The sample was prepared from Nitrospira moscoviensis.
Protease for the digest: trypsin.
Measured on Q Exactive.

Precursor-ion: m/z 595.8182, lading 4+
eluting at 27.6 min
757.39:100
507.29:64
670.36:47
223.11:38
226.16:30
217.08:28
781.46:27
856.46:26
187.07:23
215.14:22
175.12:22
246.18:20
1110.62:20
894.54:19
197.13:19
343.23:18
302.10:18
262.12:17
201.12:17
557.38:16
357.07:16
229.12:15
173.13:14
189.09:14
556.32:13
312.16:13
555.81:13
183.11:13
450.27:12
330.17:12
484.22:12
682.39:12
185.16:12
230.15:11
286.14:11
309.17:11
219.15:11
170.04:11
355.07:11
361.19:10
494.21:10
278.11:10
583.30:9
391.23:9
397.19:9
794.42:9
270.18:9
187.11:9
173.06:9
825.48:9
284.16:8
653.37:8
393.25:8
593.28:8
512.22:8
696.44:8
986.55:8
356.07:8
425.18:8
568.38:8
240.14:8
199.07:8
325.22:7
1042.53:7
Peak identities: y(2) at 246.18 | y(3) at 393.25 | y(3) 2+ at 197.13 | y(4) at 450.27 | y(5) at 507.29 | y(6) at 670.36 | y(7) at 757.39 | y(8) at 856.46 | y(10) at 1042.53 | b(2) at 226.16 | b(6) at 682.39 | b(7) at 781.46 | b(7) 2+ at 391.23 | b(8) at 894.54 | b(10) at 1110.62 | b(10) 2+ at 555.81 | DG internal at 173.06 | IS-CO internal at 173.13 | IS-H2O internal at 183.11 | GE internal at 187.07 | VS internal at 187.11 | SE-CO internal at 189.09 | SE-H2O internal at 199.07 | IS internal at 201.12 | SE internal at 217.08 | ID internal at 229.12 | GGF internal at 262.12 | YGG internal at 278.11 | IDG internal at 286.14 | DGE internal at 302.10 | ISE-H2O internal at 312.16 | ISE internal at 330.17 | GGFV internal at 361.19 | YGGF internal at 425.18 | PKEQAV internal at 653.37
Possible sequences:
1. KPKEQAVISEIDGEVSYGGFVK: 99%
Modifications: none
Theoretical neutral mass: 2379.2322 Da
Error: +4.8 ppm
Share of listed intensity explained: 66%
Cleavages seen: 13 of 21
Protein match: DNA-directed RNA polymerase subunit beta' (rpoC, A0A0K2G9J9)
Residues: 1139-1160
Taxon: Nitrospira moscoviensis
Observed mass: 2379.244 Da
Order taken from the database: K1-P2, K3-A6, S9-E10, I11-D12, G13-E14, V21-K22